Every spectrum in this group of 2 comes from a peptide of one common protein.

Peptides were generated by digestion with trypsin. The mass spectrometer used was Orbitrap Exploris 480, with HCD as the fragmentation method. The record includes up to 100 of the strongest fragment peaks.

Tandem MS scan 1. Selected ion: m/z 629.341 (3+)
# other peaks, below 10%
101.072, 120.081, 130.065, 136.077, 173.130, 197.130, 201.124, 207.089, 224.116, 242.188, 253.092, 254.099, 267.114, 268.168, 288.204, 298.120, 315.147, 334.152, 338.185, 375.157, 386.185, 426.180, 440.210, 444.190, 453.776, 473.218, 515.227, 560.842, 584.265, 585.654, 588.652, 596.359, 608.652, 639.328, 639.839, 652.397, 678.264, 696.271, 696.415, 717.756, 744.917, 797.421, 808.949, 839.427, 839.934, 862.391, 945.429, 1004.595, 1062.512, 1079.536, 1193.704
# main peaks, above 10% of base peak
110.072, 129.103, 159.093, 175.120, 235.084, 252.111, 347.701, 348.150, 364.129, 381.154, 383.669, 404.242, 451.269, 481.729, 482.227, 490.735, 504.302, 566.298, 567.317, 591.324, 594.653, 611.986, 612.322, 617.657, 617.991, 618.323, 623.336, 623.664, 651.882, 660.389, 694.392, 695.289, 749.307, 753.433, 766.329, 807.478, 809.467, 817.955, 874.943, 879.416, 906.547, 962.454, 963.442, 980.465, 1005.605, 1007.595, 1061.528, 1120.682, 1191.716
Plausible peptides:
1. NHEWQALTVLKDIYR, very high
Fragment matches: 101.072 = imm Q, 110.072 = imm H, 136.077 = imm Y, 159.093 = imm W, 173.130 = int TV-CO, 175.120 = y1, 201.124 = int TV, 224.116 = a2, 235.084 = b2-NH3, 242.188 = int LK, 252.111 = b2, 315.147 = int WQ, 338.185 = y2, 347.701 = y5++, 348.150 = b5++, 364.129 = b3-NH3, 375.157 = b6-NH3++, 381.154 = b3, 383.669 = b6++, 386.185 = int WQA, 404.242 = y6++, 426.180 = int EWQ-H2O, 440.210 = b7++, 444.190 = int EWQ, 451.269 = y3, 453.776 = y7++, 481.729 = b8-H2O++, 482.227 = b8-NH3++, 490.735 = b8++, 504.302 = y8++, 515.227 = int EWQA, 560.842 = y9++, 566.298 = y4, 591.324 = y14+++, 596.359 = y10++, 623.336 = parent-H2O+++, 623.664 = parent-NH3+++, 651.882 = y11-NH3++, 660.389 = y11++, 678.264 = b5-NH3, 694.392 = y5, 695.289 = b5, 744.917 = y12-NH3++, 749.307 = b6-NH3, 753.433 = y12++, 766.329 = b6, 807.478 = y6, 808.949 = y13-H2O++, 817.955 = y13++, 862.391 = b7-NH3, 879.416 = b7, 906.547 = y7, 962.454 = b8-H2O, 963.442 = b8-NH3, 980.465 = b8, 1007.595 = y8, 1061.528 = b9-H2O, 1062.512 = b9-NH3, 1079.536 = b9, 1120.682 = y9, 1191.716 = y10

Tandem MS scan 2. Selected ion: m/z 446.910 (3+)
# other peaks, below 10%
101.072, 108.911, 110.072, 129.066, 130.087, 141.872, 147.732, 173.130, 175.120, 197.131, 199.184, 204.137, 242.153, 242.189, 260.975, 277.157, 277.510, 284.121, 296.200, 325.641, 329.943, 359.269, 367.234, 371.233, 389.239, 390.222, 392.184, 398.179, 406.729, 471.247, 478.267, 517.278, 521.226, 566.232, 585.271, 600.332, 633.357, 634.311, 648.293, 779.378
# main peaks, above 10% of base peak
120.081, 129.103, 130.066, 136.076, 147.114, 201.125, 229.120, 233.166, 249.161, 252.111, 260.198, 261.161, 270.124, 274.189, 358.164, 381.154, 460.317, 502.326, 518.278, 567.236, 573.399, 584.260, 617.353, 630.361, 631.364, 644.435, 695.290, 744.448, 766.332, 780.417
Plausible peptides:
1. NHEWQALTVLK, high
Fragment matches: 101.072 = imm Q, 110.072 = imm H, 129.103 = y1-H2O, 130.087 = y1-NH3, 147.114 = y1, 242.189 = y2-H2O, 252.111 = b2, 260.198 = y2, 284.121 = b4++, 359.269 = y3, 381.154 = b3, 460.317 = y4, 567.236 = b4, 573.399 = y5, 644.435 = y6, 695.290 = b5, 766.332 = b6
Likely co-fragmented peptide: LYDLELK/2 at m/z 447.26, with 277.157 = b2, 389.239 = y3, 392.184 = b3, 502.326 = y4, 617.353 = y5, 634.311 = b5, 780.417 = y6

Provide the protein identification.
Ribonuclease G (C3Y92_07700, A0A4P6I5T2, Solidesulfovibrio carbinolicus).

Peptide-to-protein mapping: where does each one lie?
NHEWQALTVLK (426-436), NHEWQALTVLKDIYR (426-440).

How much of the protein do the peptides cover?
In residues: 15 of 487, or 3%.